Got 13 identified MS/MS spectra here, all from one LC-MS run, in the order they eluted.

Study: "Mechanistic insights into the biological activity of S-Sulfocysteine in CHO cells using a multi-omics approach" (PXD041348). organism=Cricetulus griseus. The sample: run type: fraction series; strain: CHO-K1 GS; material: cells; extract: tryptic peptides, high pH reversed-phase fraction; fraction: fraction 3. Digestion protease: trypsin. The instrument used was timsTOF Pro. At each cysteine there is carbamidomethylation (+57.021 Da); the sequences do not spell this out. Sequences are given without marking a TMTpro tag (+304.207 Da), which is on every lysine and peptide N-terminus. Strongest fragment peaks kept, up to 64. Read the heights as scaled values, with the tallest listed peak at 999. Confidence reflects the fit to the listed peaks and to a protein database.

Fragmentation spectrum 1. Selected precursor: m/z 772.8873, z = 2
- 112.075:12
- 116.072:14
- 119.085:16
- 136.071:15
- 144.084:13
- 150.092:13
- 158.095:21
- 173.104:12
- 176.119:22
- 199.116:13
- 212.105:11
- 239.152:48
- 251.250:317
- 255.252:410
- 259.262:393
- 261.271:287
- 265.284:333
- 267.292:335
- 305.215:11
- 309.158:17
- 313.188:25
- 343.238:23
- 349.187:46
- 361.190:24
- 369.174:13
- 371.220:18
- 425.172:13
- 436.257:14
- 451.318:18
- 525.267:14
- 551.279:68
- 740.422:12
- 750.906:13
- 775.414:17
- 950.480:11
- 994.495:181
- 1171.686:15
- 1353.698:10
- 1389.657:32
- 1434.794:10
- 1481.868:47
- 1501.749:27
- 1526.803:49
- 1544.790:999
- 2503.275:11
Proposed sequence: MDPTAQTFSSR, strong
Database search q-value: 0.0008
Marked peaks:
158.095 → y1-NH3
305.215 → cleaved tag
349.187 → y3
436.257 → b1
551.279 → b2
994.495 → y9

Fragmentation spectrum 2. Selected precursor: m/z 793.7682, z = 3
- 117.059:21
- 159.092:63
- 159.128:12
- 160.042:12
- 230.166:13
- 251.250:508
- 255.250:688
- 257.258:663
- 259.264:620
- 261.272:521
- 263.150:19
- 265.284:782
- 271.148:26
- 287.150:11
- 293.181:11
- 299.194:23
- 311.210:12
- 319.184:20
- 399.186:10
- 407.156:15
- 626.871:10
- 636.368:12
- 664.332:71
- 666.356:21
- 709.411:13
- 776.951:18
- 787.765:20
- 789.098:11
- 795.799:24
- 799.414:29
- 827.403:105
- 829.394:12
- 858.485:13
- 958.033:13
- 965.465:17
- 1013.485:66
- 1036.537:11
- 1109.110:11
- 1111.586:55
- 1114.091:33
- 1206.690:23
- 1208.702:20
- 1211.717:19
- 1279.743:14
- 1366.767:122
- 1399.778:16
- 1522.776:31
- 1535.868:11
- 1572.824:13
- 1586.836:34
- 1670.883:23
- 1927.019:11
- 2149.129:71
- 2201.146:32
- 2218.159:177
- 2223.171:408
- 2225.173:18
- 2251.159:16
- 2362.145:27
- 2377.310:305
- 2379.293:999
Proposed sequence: CAQYWPQKEEK, strong
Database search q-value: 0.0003
Marked peaks:
159.092 → imm(W)
626.871 → y5-NH3^2
664.332 → b3
709.411 → y3
776.951 → y7^2
787.765 → precursor-H2O^3
799.414 → a4
827.403 → b4
858.485 → y8^2
958.033 → y10^2
1013.485 → b5
1535.868 → y7-NH3
1670.883 → b8
2379.293 → precursor

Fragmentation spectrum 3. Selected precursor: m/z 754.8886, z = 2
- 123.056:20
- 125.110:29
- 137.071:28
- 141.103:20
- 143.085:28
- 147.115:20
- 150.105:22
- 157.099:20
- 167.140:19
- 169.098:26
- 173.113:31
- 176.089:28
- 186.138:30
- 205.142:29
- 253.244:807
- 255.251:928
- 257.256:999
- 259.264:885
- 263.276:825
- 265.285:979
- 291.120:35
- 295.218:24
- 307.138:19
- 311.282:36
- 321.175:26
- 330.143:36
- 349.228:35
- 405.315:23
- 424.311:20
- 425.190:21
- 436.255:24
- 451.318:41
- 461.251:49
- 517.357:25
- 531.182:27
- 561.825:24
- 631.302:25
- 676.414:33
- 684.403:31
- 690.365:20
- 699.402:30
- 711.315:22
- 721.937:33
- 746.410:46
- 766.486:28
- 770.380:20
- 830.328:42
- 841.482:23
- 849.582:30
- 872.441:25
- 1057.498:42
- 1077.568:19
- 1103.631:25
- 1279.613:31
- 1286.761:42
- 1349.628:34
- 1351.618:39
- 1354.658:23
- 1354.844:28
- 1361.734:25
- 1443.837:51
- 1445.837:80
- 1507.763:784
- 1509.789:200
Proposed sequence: FADMECK, strong
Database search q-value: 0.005
Marked peaks:
451.318 → y1
1057.498 → y6

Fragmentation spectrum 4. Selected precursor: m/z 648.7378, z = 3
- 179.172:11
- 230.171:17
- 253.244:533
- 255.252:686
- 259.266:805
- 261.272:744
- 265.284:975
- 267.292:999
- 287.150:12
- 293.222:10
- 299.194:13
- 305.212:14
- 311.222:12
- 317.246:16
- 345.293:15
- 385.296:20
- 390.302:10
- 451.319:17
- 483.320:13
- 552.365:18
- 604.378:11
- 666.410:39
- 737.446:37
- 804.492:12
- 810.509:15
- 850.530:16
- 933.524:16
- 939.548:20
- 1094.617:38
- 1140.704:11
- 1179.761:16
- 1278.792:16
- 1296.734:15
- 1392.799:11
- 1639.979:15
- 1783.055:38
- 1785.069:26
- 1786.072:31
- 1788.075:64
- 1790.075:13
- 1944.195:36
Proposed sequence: LKDELANTK, strong
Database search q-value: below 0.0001
Marked peaks:
305.212 → cleaved tag
390.302 → a1
451.319 → y1
483.320 → b3^2
552.365 → y2
604.378 → b5^2
666.410 → y3
737.446 → y4
850.530 → y5
1094.617 → y7
1278.792 → b6
1944.195 → precursor

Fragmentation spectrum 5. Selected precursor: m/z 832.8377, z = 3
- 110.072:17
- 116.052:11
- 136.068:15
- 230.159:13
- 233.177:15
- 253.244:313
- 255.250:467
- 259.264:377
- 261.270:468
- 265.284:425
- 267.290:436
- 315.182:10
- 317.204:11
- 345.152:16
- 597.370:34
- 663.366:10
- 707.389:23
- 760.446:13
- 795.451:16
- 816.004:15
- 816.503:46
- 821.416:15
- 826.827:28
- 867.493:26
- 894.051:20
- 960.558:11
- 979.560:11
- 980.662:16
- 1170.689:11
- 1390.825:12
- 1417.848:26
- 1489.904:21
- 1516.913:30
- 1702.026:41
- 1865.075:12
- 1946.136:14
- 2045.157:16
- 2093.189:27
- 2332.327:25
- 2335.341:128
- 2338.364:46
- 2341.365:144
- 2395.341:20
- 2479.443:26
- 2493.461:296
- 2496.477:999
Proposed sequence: VVEEKPQVIASQEK, strong
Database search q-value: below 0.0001
Marked peaks:
597.370 → b5^2
795.451 → y4
816.004 → b9^2
826.827 → precursor-H2O^3
979.560 → y6
1702.026 → b10
1865.075 → y11
2093.189 → y13
2496.477 → precursor

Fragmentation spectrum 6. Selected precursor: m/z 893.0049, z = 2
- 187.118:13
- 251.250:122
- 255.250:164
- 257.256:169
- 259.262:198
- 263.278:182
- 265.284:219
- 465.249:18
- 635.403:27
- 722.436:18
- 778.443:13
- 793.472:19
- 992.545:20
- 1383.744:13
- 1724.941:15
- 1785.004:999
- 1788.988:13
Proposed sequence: CVTIDVASPSK, strong
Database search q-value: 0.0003
Marked peaks:
465.249 → b1
635.403 → y3
722.436 → y4
778.443 → b4
793.472 → y5
992.545 → b6
1785.004 → precursor

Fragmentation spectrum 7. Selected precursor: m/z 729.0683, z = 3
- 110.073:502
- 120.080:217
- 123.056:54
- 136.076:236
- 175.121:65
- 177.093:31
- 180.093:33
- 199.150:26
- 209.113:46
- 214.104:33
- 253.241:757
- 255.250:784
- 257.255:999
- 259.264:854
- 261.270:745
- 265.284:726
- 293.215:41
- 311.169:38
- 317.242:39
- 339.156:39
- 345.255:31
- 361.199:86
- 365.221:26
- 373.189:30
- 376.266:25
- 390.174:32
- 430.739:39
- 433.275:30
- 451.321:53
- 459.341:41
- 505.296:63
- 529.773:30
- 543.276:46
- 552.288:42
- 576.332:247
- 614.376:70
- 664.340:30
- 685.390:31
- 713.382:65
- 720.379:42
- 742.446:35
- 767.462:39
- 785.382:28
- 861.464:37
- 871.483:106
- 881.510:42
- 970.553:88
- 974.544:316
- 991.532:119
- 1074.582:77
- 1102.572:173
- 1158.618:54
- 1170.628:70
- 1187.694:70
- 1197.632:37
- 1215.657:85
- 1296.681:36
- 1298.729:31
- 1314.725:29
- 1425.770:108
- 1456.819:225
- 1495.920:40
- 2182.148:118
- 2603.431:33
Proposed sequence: AEAHFNQLVEQYK, very strong
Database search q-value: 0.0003
Marked peaks:
110.073 → imm(H)
120.080 → imm(F)
136.076 → imm(Y)
430.739 → b5^2
451.321 → y1
505.296 → b2
543.276 → b7-NH3^2
576.332 → b3
614.376 → y2
713.382 → b4
742.446 → y3
871.483 → y4
970.553 → y5
1102.572 → b7
1197.632 → b8-H2O
1215.657 → b8
1296.681 → b9-H2O
1314.725 → b9
1425.770 → b10-H2O

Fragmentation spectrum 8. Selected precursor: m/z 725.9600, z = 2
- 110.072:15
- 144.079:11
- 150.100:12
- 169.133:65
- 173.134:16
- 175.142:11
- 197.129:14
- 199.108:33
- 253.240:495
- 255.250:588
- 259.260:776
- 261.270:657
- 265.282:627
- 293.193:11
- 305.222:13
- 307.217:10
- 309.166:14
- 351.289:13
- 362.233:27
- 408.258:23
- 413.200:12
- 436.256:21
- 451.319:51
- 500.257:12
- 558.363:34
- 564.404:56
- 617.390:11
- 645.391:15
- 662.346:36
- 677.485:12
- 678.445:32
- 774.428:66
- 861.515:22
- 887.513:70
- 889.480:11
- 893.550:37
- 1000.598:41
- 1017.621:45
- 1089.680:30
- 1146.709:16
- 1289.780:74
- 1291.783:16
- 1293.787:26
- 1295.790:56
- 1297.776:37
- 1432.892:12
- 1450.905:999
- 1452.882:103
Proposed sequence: GPVSELLK, strong
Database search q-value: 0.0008
Marked peaks:
362.233 → b1
451.319 → y1
564.404 → y2
617.390 → a4
645.391 → b4
677.485 → y3
774.428 → b5
887.513 → b6
893.550 → y5
1000.598 → b7
1089.680 → y7
1450.905 → precursor
Probable second peptide in the scan: MPEINIK, charge 2, m/z 726.94; its peaks: b3 662.346, y3 678.445, b5 889.480, y6 1017.621

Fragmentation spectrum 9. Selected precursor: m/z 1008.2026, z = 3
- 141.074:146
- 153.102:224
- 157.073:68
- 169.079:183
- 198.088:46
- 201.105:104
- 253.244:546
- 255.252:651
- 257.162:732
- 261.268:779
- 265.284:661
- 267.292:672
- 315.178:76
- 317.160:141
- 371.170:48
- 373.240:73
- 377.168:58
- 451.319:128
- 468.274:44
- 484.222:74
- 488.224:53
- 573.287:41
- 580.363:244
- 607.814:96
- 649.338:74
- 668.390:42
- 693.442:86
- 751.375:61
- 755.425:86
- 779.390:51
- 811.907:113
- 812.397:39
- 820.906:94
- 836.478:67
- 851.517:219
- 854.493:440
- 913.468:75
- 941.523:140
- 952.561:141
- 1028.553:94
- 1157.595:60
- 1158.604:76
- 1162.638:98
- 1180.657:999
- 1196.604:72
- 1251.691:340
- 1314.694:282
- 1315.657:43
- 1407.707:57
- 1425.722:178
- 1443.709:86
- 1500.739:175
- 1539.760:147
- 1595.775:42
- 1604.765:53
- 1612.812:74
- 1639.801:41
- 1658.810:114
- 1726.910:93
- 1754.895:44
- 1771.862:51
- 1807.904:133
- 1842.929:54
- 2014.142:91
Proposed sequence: YLSSVSSEGTQGGTIAPMTGTIEK, very strong
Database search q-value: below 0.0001
Marked peaks:
451.319 → y1
468.274 → b1
580.363 → y2
668.390 → b3
693.442 → y3
755.425 → b4
836.478 → b5-H2O
851.517 → y5
854.493 → b5
941.523 → b6
952.561 → y6
1028.553 → b7
1157.595 → b8
1158.604 → b8 M+1
1162.638 → y8-H2O
1180.657 → y8
1196.604 → b9-H2O
1251.691 → y9
1315.657 → b10
1425.722 → b11-H2O
1443.709 → b11
1500.739 → b12
1539.760 → b13-H2O
1658.810 → b14
1754.895 → b15-NH3
1771.862 → b15
1842.929 → b16

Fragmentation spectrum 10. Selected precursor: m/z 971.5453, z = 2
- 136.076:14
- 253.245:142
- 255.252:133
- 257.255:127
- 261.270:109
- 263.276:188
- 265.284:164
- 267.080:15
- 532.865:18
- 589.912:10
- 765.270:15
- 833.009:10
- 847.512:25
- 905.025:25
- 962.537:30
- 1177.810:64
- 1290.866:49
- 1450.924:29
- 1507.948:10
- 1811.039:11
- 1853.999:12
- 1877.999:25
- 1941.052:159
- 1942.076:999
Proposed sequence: KTLLLLCGGEDD, strong
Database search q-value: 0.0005
Marked peaks:
765.270 → y7
847.512 → b10^2
905.025 → b11^2
962.537 → precursor-H2O^2
1177.810 → b5
1450.924 → b7
1507.948 → b8
1942.076 → precursor

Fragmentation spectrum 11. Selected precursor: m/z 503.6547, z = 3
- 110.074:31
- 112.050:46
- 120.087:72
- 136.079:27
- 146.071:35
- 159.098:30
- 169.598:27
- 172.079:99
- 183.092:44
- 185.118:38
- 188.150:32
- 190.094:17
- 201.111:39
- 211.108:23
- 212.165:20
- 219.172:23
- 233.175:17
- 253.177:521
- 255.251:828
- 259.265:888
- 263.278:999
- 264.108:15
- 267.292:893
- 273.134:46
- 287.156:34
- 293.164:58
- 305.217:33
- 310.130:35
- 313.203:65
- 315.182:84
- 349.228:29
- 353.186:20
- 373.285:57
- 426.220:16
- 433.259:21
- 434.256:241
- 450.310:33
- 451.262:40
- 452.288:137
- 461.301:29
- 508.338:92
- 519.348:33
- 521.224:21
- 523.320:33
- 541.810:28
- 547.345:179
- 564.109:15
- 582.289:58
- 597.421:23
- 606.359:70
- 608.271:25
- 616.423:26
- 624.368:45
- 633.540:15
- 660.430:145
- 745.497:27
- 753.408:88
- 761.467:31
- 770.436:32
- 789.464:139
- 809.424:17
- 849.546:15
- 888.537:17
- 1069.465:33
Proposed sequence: ELLEVIGK, strong
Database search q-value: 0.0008
Marked peaks:
305.217 → cleaved tag
434.256 → b1
508.338 → y2
519.348 → a2
547.345 → b2
660.430 → b3
789.464 → b4
849.546 → y5
888.537 → b5

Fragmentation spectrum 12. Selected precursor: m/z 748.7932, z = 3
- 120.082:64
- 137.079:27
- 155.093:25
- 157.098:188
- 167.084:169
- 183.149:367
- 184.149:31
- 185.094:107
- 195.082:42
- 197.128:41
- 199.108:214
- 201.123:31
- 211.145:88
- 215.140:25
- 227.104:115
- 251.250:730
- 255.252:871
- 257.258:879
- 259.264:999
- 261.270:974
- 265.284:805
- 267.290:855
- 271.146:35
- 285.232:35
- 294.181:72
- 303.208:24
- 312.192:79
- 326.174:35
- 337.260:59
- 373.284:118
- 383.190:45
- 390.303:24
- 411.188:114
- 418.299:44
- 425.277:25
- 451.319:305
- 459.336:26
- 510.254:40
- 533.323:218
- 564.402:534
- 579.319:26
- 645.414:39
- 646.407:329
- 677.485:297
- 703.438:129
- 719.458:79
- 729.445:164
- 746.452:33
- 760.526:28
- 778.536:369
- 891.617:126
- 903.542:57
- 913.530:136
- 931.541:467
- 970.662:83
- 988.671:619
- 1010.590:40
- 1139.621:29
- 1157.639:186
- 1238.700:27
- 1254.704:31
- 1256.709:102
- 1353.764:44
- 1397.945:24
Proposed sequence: LDLTPSPEVPLTILK, very strong
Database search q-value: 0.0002
Marked peaks:
294.181 → int(LTP-H2O)
312.192 → int(LTP)
383.190 → int(TPSP)
390.303 → a1
411.188 → int(PSPE)
418.299 → b1
425.277 → int(PLTI)
451.319 → y1
510.254 → int(PSPEV)
533.323 → b2
564.402 → y2
646.407 → b3
677.485 → y3
729.445 → b4-H2O
760.526 → y4-H2O
778.536 → y4
891.617 → y5
903.542 → a6
913.530 → b6-H2O
931.541 → b6
970.662 → y6-H2O
988.671 → y6
1010.590 → b7-H2O
1139.621 → b8-H2O
1157.639 → b8
1238.700 → b9-H2O
1256.709 → b9
1353.764 → b10

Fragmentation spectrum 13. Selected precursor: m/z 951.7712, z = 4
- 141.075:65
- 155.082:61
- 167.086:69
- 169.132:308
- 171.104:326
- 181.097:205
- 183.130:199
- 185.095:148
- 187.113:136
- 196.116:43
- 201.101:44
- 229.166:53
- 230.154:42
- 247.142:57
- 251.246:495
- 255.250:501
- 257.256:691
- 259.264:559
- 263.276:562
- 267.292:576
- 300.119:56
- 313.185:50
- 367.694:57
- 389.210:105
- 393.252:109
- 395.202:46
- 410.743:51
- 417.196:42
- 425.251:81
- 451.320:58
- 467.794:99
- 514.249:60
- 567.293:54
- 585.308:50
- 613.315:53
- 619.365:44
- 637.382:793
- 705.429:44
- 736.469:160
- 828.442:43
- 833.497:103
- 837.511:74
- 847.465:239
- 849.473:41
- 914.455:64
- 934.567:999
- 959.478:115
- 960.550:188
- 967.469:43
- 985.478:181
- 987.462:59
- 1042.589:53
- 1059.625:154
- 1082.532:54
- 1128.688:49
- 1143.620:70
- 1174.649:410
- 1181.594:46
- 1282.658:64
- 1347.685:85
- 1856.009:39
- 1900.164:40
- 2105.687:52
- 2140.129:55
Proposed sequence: GMSGPILVDPPTTTISTDAPVTTDVVPTVWK, strong
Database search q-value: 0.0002
Marked peaks:
410.743 → y4-NH3^2
417.196 → int(ISTD)
451.320 → y1
467.794 → y5^2
514.249 → int(PVTTD)
613.315 → int(PVTTDV)
736.469 → y3
837.511 → y4
847.465 → b6
934.567 → y5
960.550 → b7
1059.625 → b8
1174.649 → b9